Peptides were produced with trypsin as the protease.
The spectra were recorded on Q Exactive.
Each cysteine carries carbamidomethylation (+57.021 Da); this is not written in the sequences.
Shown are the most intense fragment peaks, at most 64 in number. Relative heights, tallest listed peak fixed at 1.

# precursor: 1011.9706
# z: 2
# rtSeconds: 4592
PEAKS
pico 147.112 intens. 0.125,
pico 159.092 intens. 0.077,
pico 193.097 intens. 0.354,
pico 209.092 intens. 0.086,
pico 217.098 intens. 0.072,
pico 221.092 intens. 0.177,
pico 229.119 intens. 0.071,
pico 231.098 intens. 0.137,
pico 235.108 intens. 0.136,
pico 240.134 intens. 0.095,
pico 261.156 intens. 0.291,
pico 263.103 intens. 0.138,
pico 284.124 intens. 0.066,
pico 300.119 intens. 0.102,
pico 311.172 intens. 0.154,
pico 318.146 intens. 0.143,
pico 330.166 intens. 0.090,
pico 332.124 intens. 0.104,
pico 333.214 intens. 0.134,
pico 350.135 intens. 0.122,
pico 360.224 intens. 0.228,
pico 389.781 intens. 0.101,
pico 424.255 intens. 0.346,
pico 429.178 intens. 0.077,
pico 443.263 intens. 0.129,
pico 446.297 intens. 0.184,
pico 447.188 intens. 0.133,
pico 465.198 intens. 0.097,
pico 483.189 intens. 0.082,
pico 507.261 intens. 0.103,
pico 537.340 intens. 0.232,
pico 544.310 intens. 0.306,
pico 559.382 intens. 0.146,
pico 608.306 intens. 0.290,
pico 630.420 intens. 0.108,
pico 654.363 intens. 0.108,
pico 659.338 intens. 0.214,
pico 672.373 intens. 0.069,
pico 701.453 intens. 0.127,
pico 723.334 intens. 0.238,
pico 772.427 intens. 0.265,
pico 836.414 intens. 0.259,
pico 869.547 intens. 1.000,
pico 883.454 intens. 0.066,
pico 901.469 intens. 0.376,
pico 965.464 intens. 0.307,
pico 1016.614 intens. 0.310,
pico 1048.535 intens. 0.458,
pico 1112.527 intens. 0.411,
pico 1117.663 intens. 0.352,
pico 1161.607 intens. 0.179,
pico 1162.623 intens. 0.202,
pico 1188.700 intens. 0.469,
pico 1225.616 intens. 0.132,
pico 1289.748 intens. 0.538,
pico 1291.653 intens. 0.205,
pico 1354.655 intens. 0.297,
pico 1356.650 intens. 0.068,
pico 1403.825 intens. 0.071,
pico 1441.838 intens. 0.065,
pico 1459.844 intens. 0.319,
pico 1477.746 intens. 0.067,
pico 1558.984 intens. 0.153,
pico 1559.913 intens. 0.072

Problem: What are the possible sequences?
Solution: {"GYFDSVELFELDTM[+15.9949]VGGK": "99%"}

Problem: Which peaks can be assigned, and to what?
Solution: 147.112 is y1, 261.156 is y3, 360.224 is y4, 507.261 is y5, 608.306 is y6, 723.334 is y7, 836.414 is y8, 965.464 is y9, 1112.527 is y10, 1225.616 is y11, 1354.655 is y12, 221.092 is b2, 483.189 is b4, 443.263 is y5-CH4SO, 544.310 is y6-CH4SO, 659.338 is y7-CH4SO, 901.469 is y9-CH4SO, 1048.535 is y10-CH4SO, 193.097 is a2, 330.166 is int(LDT), 332.124 is int(FDS-H2O), 350.135 is int(FDS)
Likely also present: FSTEVGLTATFPAAALISVK (2+), giving 235.108 is b2, 333.214 is y3, 446.297 is y4, 465.198 is b4, 559.382 is y5, 630.420 is y6, 701.453 is y7, 869.547 is y9, 1016.614 is y10, 1117.663 is y11, 1188.700 is y12, 1289.748 is y13, 1459.844 is y15